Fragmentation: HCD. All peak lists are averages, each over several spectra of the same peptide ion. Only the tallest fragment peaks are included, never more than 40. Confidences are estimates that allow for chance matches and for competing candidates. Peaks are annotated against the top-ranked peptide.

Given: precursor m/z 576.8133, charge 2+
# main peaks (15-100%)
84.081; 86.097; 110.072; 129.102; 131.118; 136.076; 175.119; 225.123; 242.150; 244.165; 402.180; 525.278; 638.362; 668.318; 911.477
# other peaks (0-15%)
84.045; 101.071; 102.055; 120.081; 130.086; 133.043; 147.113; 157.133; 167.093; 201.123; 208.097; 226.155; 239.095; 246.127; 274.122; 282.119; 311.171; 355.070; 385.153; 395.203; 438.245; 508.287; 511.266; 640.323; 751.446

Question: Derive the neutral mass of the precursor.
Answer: In daltons, 1151.612, from (m/z − 1.00728) × 2.

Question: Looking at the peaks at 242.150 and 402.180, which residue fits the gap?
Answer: Difference 160.030, in line with cysteine (C) with carbamidomethylation (residue mass 160.031).

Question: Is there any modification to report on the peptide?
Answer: Yes, record carbamidomethylation on C3.

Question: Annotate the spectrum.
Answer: imm. L/I 86.097, y8 911.477, b2 242.150, imm. H 110.072, y2 244.165, y5 525.278, y6 638.362, y1-H2O 129.102, imm. K-NH3 84.081, b2-NH3 225.123, b3 402.180, y7 751.446, y1 147.113, SGH internal 282.119, LSGH internal 395.203, C[Carbamidomethyl]L-CO internal 246.127, b3-NH3 385.153, y1-NH3 130.086, imm. Q-NH3 84.045, y4 438.245, y2-H2O 226.155, y6-NH3++ 311.171, y9-H2O++ 511.266, C[Carbamidomethyl]L internal 274.122, LS internal 201.123, imm. C(cam) 133.043, imm. Q 101.071

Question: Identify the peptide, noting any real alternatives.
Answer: LQC[Carbamidomethyl]LLSGHPK (prob. 99%)

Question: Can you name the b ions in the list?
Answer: b2 and b3.

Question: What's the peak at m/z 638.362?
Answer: m/z 638.362 is assigned as y6, that is, the last 6 residues (LSGHPK), charge 1+.

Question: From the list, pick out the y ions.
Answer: y1, y2, y4, y5, y6, y7 and y8.